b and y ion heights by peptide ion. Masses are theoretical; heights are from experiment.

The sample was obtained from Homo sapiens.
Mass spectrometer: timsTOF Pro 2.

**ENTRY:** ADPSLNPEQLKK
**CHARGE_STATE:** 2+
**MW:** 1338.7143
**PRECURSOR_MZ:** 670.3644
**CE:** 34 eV
m/z                Relative intensity label
284.124            827                b3
371.156            717                b4
598.283            272                b6
742.446            787                y6
856.489            424                y7
969.573            999                y8
1056.605           928                y9
1153.658           787                y10

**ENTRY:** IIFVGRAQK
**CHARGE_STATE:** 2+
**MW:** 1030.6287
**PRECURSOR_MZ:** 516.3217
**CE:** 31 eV
m/z                Relative intensity label
227.175            108                b2
346.208            69                 y3
374.244            94                 b3
502.310            128                y4
559.331            495                y5
658.399            397                y6
686.435            94                 b6
757.472            96                 b7
805.468            999                y7
885.531            60                 b8
918.552            155                y8

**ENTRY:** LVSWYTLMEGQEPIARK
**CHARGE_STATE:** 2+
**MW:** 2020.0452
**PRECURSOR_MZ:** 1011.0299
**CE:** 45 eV
m/z                Relative intensity label
584.388            876                y5
713.430            438                y6
750.382            700                b6
841.489            48                 y7
898.510            353                y8
1027.553           438                y9
1158.594           999                y10
1180.571           230                b10
1271.678           353                y11
1535.789           289                y13

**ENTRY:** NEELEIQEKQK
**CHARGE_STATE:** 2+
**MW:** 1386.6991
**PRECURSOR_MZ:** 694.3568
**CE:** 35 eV
m/z                Relative intensity label
373.135            845                b3
486.219            711                b4
532.309            567                y4
615.262            817                b5
660.367            836                y5
773.452            797                y6
902.494            471                y7
1015.578           999                y8
1144.621           327                y9

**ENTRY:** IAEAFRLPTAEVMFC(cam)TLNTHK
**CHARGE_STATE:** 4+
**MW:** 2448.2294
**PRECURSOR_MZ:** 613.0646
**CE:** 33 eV
m/z                Relative intensity label
284.172            999                y2
500.285            458                b9^2+
510.750            841                y8^2+
576.270            68                 y9^2+
600.325            977                b11^2+
688.378            729                b6
713.394            608                y6
801.462            330                b7
873.425            376                y7
975.994            68                 b17^2+
999.562            300                b9
1020.493           661                y8
1151.534           541                y9
1250.602           398                y10

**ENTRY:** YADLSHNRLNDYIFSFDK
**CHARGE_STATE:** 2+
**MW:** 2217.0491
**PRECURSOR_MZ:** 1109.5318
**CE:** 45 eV
m/z                Relative intensity label
350.135            999                b3
496.240            363                y4
643.309            452                y5
756.393            374                y6
919.456            134                y7
1299.608           447                b11

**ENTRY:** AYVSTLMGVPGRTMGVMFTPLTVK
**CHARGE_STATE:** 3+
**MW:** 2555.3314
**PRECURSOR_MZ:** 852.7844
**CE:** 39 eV
m/z                Relative intensity label
235.108            446                b2
334.176            500                b3
421.208            325                b4
522.256            534                b5
557.366            296                y5
635.340            611                b6
667.350            519                b13^2+
769.415            364                y14^2+
805.482            189                y7
817.941            882                y15^2+
823.402            466                b8
867.476            194                y16^2+
895.986            567                y17^2+
922.470            175                b9
936.522            383                y8
961.507            500                y18^2+
1000.494           359                b19^2+
1018.049           999                y19^2+
1035.591           199                y9
1068.573           432                y20^2+
1092.612           417                y10
1112.089           480                y21^2+
1161.623           432                y22^2+
1324.700           189                y12

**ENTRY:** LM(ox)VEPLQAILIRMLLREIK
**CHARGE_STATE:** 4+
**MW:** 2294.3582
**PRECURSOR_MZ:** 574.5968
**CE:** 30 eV
m/z                Relative intensity label
261.127            774                b2
489.238            880                b4
586.291            390                b5
642.913            999                y10^2+
699.375            370                b6
699.455            668                y11^2+
734.973            992                y12^2+
799.003            979                y13^2+
827.433            728                b7
898.470            119                b8
904.071            701                y15^2+
968.592            516                y16^2+